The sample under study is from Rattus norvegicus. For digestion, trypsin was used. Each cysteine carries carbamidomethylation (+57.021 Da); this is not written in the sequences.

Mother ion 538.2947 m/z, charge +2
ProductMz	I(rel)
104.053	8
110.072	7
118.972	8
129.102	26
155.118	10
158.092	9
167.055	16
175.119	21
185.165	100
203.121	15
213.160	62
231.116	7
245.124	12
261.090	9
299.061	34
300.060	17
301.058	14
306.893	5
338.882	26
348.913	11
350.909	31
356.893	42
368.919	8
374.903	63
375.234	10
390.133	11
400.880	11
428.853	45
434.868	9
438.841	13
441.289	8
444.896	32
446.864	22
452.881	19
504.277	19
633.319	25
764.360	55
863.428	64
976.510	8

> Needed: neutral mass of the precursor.
Mass (neutral) 1074.575 Da, computed as (m/z − 1.00728) × 2.

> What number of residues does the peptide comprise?
Length: 9 residues.

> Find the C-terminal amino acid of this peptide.
Residue: arginine (R).

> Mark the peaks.
104.05 (Imm-M); 158.09 (y1-NH3); 175.12 (y1); 185.17 (a2); 203.12 (VM-CO internal); 213.16 (b2); 231.12 (VM internal); 245.12 (y2-NH3); 261.09 (ME internal); 375.23 (y3); 390.13 (MEE internal); 504.28 (y4); 633.32 (y5); 764.36 (y6); 863.43 (y7); 976.51 (y8)

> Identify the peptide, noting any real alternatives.
VLVMEEISR (firm)

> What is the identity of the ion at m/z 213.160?
The peak at m/z 213.160 belongs to b2, i.e. the first 2 residues (VL), charge 1+.

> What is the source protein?
Isovaleryl-CoA dehydrogenase, mitochondrial (Ivd, P12007), residues 110 to 118.

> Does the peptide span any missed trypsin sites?
No missed sites.

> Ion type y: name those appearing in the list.
y1, y3, y4, y5, y6, y7 and y8.